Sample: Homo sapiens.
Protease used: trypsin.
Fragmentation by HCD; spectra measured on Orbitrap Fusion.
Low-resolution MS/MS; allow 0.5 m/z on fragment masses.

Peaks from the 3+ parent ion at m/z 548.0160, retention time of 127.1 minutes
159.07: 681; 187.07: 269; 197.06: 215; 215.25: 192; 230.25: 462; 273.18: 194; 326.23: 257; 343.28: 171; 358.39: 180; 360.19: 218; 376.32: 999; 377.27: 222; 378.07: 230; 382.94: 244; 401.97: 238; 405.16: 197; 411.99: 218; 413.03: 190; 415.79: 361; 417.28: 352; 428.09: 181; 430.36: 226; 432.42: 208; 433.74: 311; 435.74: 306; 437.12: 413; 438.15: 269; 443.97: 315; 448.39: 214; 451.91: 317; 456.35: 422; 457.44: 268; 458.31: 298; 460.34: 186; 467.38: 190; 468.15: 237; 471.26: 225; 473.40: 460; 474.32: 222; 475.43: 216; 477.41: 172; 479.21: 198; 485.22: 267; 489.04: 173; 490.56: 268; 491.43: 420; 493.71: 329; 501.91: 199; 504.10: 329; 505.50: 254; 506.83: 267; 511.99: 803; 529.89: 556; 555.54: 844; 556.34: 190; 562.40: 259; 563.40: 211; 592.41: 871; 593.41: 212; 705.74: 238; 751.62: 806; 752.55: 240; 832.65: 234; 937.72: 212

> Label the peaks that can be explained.
376.32: y1+, 491.43: y2+, 592.41: y3+, 343.28: b1+, 456.35: b2+, 555.54: b3+, 751.62: b5+, 937.72: b6+, 460.34: b6-H2O++, 159.07: imm. W, 377.27: y1+ isotope, 593.41: y3+ isotope, 752.55: b5+ isotope

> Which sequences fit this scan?
[TMT6plex]-LLVPVWITDK[TMT6plex]
Confidence in the match: 99%

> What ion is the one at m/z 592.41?
The peak at m/z 592.41 is the ion y3+, which here means the last 3 residues (TDK), charge 1+.